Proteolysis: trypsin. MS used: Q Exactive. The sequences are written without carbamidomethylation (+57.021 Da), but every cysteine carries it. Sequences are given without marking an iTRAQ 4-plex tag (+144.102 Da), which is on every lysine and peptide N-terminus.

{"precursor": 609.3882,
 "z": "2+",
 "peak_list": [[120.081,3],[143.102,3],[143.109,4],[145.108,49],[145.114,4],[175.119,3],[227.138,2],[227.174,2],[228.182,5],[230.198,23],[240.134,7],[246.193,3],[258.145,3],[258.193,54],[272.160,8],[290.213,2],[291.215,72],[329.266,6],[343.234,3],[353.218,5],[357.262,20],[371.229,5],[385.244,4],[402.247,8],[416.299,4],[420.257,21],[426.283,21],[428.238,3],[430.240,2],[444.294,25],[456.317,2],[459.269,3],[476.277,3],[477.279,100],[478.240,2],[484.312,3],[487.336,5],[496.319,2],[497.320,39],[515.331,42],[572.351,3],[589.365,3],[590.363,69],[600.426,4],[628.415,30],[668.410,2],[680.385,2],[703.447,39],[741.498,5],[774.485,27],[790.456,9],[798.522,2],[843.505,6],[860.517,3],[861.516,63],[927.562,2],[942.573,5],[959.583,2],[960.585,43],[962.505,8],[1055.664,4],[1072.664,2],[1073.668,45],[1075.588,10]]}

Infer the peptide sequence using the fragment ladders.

Precursor: m/z 609.3882; charge: 2+; neutral mass: 1216.762 Da.

For the y series, read from the C-terminus and start from water plus a proton (19.018):
y1 291.215: +272.197 = K(+144.10)
y2 420.257: +129.042 = E
y3 477.279: +57.022 = G
y4 590.363: +113.084 = L/I
y5 703.447: +113.084 = L/I
y6 774.485: +71.038 = A
y7 861.516: +87.031 = S
y8 960.585: +99.069 = V
Gap between the last y ion and the whole peptide (MH+): 257.18 = L/I with the terminal +144.10

b series from the N-terminal end, starting value H+ (1.007):
b1 258.193: +257.186 = L/I with the terminal +144.10
b2 357.262: +99.069 = V
b3 444.294: +87.032 = S
b4 515.331: +71.037 = A
b5 628.415: +113.084 = L/I
b6 741.498: +113.083 = L/I
b7 798.522: +57.024 = G
b8 927.562: +129.040 = E
Subtracting water and the last b ion from MH+: 272.20 = K(+144.10)

With a calculated mass of 1216.763 Da, LVSALLGEK is the matched peptide. Telling L from I takes more than these masses.

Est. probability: 0.99
What each peak is:
145.11 → cleaved tag
227.17 → LL internal
230.20 → a1
240.13 → VSA-18 internal
258.15 → VSA internal
258.19 → b1
272.16 → SAL internal
291.22 → y1
329.27 → a2
357.26 → b2
371.23 → VSAL internal
385.24 → SALL internal
402.25 → y2-18
416.30 → a3
420.26 → y2
426.28 → b3-18
444.29 → b3
459.27 → y3-18
477.28 → y3
487.34 → a4
497.32 → b4-18
515.33 → b4
572.35 → y4-18
590.36 → y4
628.42 → b5
703.45 → y5
741.50 → b6
774.49 → y6
798.52 → b7
843.51 → y7-18
861.52 → y7
927.56 → b8
942.57 → y8-18
960.59 → y8